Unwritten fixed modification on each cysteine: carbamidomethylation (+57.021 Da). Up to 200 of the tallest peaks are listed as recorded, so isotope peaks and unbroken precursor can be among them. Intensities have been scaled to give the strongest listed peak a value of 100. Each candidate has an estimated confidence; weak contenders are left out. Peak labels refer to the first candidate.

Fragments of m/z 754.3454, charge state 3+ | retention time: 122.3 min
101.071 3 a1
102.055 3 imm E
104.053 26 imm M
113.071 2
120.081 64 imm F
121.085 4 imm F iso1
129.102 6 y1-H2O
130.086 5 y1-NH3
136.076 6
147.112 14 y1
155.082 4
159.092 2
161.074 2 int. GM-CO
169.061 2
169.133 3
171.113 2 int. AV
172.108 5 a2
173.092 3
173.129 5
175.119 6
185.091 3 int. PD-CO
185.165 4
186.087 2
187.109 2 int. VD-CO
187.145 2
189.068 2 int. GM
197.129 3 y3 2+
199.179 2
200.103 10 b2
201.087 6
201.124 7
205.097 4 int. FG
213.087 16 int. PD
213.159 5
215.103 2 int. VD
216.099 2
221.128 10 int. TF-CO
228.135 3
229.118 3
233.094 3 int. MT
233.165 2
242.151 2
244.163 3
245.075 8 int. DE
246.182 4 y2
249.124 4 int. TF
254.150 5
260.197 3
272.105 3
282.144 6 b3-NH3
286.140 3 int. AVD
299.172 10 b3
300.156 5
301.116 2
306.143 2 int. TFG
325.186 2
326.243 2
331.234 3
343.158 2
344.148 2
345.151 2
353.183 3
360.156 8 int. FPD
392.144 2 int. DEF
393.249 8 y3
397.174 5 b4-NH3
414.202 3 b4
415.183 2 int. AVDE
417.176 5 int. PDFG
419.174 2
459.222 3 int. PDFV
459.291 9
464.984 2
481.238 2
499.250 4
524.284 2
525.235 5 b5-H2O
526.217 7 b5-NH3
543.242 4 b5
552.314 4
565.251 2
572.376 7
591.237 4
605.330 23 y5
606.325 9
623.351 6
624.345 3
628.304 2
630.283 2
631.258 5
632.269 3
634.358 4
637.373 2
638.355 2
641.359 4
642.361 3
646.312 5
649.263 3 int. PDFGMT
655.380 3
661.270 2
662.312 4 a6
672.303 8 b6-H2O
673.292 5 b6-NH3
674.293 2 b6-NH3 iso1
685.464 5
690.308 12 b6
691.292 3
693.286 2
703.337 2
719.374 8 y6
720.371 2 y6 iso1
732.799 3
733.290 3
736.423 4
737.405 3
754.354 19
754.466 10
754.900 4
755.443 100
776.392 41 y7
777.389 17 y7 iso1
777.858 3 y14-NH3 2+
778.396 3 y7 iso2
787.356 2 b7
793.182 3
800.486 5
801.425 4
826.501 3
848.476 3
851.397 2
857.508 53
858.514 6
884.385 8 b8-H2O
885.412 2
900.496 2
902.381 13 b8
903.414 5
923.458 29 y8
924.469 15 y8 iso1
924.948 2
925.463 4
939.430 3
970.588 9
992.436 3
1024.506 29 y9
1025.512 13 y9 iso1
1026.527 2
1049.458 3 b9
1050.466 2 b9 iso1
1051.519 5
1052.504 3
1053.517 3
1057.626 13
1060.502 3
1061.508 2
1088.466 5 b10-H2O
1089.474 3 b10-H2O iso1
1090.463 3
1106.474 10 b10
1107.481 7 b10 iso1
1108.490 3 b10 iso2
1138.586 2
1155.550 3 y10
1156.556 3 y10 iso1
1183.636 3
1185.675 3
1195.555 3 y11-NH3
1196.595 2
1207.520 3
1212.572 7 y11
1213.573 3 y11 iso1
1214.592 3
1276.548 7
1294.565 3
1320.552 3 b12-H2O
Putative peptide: QAVDEFPDFGMTFGNPDFVK
Confidence: 99%
Lower-ranked matches: none found
Modified residues: none; Monoisotopic mass: 2260.0147 Da; Precursor mass error: -0.1 ppm; Explained intensity: 52%; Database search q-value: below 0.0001; Measured neutral mass: 2260.014 Da

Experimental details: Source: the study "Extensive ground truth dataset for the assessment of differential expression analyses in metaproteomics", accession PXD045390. Digested with trypsin. For these measurements the instrument was Orbitrap Exploris 480 and fragmentation was done by HCD.